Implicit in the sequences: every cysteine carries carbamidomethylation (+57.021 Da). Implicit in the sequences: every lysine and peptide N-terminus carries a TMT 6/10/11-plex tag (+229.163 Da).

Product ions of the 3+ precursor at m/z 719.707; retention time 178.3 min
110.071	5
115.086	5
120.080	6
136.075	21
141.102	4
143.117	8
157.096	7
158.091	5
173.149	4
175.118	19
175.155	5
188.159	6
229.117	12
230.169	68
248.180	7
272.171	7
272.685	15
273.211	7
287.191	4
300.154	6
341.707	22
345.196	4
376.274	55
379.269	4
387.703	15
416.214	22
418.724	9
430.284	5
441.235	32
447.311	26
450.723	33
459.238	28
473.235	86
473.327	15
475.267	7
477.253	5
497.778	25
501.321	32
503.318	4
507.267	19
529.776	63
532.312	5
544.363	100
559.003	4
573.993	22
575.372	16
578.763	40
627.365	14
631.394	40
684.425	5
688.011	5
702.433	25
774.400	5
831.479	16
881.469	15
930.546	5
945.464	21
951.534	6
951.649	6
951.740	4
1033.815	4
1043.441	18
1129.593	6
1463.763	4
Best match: SLAGS[Phospho]M[Oxidation]GNLAVEASPAK (high)
Intensity explained: 43% | Backbone bonds with an ion: 10 of 16 | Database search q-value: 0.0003 | Protein match: CTP synthase (CHLRE_09g406050v5, A0A2K3DF88) | Species: Chlamydomonas reinhardtii | Order taken from the database: S1-L2, G4-N8, L9-A10
Ions assigned: intact tag 230.169, y3^2+ 272.685, AVE internal 300.154, y1 376.274, b2 430.284, y2 447.311, a3 473.327, b3 501.321, y3 544.363, b5-H3PO4 627.365, y4 631.394, y5-H2O 684.425, y5 702.433, b6-H3PO4 774.400, y6 831.479, y7 930.546, b8-H3PO4 945.464, b8 1043.441, b10-H3PO4 1129.593

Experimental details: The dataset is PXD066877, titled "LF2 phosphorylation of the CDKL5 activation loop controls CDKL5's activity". The material is from Chlamydomonas reinhardtii. Conditions of this sample: method: TMT 6-plex, Q Exactive Plus. Digestion of the proteins employed trypsin. Fragmentation = HCD.